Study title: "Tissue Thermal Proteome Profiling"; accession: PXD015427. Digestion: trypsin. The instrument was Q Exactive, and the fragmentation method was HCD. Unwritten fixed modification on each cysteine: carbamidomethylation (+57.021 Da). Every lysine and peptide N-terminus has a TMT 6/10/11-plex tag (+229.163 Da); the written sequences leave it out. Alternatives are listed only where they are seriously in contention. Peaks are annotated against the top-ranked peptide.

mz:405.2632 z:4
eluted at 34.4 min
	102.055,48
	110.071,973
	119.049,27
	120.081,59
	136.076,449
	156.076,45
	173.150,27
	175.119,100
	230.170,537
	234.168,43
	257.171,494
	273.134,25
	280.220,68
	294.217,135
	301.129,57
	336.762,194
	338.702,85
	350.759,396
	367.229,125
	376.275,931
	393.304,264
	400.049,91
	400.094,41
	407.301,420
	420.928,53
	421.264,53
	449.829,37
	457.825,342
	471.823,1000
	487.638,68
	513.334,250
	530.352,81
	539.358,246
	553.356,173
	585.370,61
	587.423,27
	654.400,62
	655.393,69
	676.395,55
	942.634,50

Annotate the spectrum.
y1: 376.28
y2: 513.33
y2^2+: 257.17
y3: 676.40
y3^2+: 338.70
b1: 587.42
b1^2+: 294.22
b2^2+: 350.76
b3^2+: 407.30
b4: 942.63
b4^2+: 471.82
b5^2+: 553.36
YH-28 internal: 273.13
YH internal: 301.13
imm(E): 102.06
imm(H): 110.07
imm(Y): 136.08
intact tag: 230.17

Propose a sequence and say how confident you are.
1) KLIEYHK, probability 0.99

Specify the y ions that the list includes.
y1, y2 and y3.